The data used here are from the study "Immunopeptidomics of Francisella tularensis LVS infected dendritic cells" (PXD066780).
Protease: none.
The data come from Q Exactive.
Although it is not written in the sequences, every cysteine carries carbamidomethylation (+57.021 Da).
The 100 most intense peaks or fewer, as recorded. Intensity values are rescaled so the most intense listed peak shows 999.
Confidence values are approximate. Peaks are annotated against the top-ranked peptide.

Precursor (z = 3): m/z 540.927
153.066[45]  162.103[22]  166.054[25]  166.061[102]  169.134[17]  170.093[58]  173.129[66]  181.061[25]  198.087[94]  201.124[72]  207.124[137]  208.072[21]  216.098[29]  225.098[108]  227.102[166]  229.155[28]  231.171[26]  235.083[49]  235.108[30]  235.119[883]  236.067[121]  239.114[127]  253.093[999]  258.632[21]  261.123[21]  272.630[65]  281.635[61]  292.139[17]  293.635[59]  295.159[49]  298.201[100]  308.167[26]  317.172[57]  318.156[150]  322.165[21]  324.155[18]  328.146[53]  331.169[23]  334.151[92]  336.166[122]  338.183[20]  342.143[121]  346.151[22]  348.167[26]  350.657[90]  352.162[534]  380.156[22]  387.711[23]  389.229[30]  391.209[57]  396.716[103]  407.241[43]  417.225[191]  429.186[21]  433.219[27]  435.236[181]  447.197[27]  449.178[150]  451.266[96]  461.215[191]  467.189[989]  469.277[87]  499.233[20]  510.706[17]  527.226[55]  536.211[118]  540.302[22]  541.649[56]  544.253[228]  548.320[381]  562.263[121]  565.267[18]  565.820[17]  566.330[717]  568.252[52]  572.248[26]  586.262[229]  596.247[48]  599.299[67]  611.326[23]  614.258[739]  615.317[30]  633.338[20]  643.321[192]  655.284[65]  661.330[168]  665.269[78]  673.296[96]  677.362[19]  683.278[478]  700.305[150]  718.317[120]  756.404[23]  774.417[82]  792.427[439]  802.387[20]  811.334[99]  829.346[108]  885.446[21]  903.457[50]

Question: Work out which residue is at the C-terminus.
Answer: L/I (leucine or isoleucine).

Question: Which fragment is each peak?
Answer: y2 at 231.171; y4 at 469.277; y5 at 566.330; y7 at 792.427; y7 2+ at 396.716; b2 at 253.093; b3 at 352.162; b4 at 467.189; b5 at 614.258; b7 at 829.346; y4-H2O at 451.266; y5-H2O at 548.320; y6-H2O at 677.362; y7-H2O at 774.417; y7-H2O 2+ at 387.711; y8-NH3 at 903.457; b2-H2O at 235.083; b3-H2O at 334.151; b4-H2O at 449.178; b5-H2O at 596.247; b6-H2O at 683.278; b6-H2O 2+ at 342.143; b7-H2O at 811.334; a2 at 225.098; a5 at 586.262; internal TV-CO at 173.129; internal SQ-H2O at 198.087; internal TV at 201.124; internal PH-CO at 207.124; internal SQ at 216.098; internal PE at 227.102; internal FS at 235.108; internal PH at 235.119; internal HT at 239.114; internal PHT-H2O at 318.156; internal PEP at 324.155; internal PHT at 336.166; internal HTV at 338.183; internal PHTV at 435.236; internal PEPH at 461.215; internal HVDF at 499.233; internal PEPHT at 562.263; internal PEPHTV at 661.330

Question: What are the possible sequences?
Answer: {"DHVDFSQPEPHTVL": "near certain"}

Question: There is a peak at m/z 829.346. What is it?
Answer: mz=829.346; ion=b7; description=the first 7 residues (DHVDFSQ), charge 1+

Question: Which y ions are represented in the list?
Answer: y2, y4, y5 and y7.

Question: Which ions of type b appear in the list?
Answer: b2, b3, b4, b5 and b7.